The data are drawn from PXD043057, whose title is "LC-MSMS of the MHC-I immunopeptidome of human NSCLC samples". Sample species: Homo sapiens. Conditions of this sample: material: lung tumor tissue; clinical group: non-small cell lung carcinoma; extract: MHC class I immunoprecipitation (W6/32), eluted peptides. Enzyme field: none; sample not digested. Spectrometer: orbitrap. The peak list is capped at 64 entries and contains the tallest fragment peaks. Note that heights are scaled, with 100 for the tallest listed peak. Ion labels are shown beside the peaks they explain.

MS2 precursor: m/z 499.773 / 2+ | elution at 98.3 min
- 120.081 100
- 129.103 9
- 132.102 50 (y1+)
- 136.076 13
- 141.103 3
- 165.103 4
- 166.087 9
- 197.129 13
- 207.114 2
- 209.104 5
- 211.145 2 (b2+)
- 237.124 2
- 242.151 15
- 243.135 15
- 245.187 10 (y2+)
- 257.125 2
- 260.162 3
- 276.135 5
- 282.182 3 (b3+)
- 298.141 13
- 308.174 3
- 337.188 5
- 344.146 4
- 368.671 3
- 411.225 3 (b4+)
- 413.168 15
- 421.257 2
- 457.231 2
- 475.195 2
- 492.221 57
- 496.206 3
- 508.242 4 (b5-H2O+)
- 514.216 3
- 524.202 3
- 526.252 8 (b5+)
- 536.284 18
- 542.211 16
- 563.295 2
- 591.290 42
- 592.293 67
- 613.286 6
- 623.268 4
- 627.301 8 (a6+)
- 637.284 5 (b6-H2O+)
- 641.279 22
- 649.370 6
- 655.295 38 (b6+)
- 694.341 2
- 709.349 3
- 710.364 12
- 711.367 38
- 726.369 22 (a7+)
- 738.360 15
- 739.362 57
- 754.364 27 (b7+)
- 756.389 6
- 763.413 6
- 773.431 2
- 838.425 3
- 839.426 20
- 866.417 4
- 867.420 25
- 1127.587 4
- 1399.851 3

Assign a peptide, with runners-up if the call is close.
LPAEDEVLL
Est. probability: 0.99

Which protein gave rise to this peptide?
Serine/threonine-protein phosphatase 2A regulatory subunit B'' subunit gamma (PPP2R3C, Q969Q6), residues 63 to 71.

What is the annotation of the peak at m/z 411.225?
The peak at m/z 411.225 comes from b4+, that is, the first 4 residues (LPAE), charge 1+.